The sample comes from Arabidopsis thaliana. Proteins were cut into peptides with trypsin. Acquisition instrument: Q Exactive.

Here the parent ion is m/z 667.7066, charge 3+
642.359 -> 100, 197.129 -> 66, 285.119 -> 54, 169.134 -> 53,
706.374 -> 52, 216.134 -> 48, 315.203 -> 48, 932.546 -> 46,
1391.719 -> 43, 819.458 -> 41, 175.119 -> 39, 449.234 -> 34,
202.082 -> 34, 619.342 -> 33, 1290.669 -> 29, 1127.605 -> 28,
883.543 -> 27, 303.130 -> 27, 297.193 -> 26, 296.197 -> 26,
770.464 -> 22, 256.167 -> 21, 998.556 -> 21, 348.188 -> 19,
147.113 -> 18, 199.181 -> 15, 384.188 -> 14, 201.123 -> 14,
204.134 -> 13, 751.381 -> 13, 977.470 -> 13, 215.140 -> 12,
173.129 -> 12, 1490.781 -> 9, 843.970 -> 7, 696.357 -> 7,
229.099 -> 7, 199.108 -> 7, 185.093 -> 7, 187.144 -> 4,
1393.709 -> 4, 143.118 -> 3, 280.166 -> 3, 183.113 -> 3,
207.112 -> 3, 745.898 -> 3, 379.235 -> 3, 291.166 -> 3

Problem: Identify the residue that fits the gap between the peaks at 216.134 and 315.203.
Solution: The distance between the peaks is 99.069, which fits the residue mass of valine (V), 99.068.

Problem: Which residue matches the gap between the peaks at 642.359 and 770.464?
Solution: Gap of 128.105 observed, consistent with residue mass 128.095 for lysine (K).

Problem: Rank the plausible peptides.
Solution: SKVPVVTYEDLKPEIQR
Match confidence: firm

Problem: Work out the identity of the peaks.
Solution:
ion	m/z
y1	175.119
y5	642.359
y6	770.464
y7	883.543
y8	998.556
y9	1127.605
y10	1290.669
y11	1391.719
y11²⁺	696.357
y12	1490.781
y12²⁺	745.898
y14²⁺	843.970
b2	216.134
b3	315.203
b5²⁺	256.167
b2-NH3	199.108
b3-H2O	297.193
internal VP-CO	169.134
internal VT-CO	173.129
internal VT-H2O	183.113
internal VP	197.129
internal VT	201.123
internal VPV	296.197